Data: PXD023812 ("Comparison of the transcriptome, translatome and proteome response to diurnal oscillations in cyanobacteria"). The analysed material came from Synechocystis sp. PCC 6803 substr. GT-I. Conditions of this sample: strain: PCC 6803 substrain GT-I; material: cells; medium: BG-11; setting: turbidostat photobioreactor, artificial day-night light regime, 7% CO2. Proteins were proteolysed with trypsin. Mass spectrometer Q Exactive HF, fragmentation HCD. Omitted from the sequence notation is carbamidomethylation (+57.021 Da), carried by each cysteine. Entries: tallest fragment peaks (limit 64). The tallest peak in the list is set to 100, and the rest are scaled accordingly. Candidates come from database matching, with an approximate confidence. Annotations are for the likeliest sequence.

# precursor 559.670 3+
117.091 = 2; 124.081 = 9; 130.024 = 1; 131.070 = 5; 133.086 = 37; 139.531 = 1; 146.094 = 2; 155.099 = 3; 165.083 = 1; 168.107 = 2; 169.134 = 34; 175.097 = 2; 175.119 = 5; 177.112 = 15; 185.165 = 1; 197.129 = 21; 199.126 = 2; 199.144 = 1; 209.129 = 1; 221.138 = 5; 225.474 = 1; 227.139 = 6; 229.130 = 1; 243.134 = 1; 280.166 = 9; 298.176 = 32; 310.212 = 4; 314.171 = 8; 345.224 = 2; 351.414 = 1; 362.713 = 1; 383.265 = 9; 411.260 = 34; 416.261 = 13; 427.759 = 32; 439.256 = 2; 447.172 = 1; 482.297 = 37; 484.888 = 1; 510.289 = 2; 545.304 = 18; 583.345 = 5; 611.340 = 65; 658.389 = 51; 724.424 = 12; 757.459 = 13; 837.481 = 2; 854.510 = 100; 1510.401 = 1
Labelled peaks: int(VP-28) = 169.13, y1 = 175.12, int(VP) = 197.13, a2 = 199.14, b2-18 = 209.13, b2 = 227.14, y2-17 = 229.13, int(EL) = 243.13, b3-18 = 280.17, b3 = 298.18, int(LVP) = 310.21, int(IAE) = 314.17, y3 = 345.22, a4 = 383.27, b4 = 411.26, y4 = 416.26, y8^2+ = 427.76, int(ELVP) = 439.26, b5 = 482.30, int(PVLEA) = 510.29, y5 = 545.30, a6 = 583.35, b6 = 611.34, y6 = 658.39, b7 = 724.42, y7 = 757.46, y8-17 = 837.48, y8 = 854.51
Interpretation: (+26)-ISAIAELVPVLEAVAR, 90%
Modified residues: an acetaldehyde adduct on the N-terminus
Calculated mass: 1675.9873 Da
Matched intensity: 84%
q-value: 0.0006
Measured neutral mass: 1675.988 Da
Order taken from the database: I1-S2, V14-A15